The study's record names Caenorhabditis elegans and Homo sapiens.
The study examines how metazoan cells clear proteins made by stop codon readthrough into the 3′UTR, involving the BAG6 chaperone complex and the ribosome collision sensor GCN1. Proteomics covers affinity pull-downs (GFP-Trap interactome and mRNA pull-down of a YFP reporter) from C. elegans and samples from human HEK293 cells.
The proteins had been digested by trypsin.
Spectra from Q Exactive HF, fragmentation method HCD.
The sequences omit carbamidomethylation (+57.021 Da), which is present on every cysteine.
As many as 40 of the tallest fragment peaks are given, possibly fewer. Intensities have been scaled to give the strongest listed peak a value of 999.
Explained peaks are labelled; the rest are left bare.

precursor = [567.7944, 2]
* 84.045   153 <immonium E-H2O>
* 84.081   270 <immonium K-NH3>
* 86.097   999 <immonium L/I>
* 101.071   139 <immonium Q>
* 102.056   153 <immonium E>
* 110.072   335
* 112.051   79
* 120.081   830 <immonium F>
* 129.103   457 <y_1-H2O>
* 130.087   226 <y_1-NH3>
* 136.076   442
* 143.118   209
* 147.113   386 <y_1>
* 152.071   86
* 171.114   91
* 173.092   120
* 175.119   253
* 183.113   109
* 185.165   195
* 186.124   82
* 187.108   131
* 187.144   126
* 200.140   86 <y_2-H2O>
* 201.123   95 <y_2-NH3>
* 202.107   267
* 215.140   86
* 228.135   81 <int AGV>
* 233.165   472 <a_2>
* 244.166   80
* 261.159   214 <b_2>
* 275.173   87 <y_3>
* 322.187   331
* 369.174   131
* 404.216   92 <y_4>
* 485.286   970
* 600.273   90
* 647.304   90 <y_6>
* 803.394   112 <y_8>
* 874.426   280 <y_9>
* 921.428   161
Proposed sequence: LFAGVDQEGAK, probability 99%
Mods: none
Calculated monoisotopic mass: 1133.5717 Da
Precursor mass error: +2.3 ppm
Explained intensity: 54%
Bonds covered: 6 of 10
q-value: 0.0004
Protein match: Proteasome subunit alpha type-5 (pas-5, Q95008)
Measured neutral mass: 1133.574 Da
Residues the ladder does not order: L1-F2, G4-V5, D6-Q7, G9-A10